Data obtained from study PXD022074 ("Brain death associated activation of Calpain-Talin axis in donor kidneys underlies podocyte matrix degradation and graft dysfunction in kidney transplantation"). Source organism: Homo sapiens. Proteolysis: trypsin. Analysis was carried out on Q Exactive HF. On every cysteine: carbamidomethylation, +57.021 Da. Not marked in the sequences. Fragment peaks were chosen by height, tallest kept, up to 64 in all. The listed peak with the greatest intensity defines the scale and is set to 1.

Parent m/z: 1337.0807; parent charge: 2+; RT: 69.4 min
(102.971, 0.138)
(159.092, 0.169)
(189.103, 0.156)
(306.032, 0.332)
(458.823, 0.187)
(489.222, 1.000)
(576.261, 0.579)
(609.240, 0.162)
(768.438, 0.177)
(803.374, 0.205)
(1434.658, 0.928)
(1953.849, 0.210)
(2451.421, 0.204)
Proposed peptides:
  FDGMWIDMNEPSSFVNGAVSPGCR (tentative, 60%)
Measured neutral mass: 2672.147 Da
Identified fragments: 159.092 Imm-W | 489.222 y4 | 576.261 y5 | 803.374 y8 | 1434.658 y14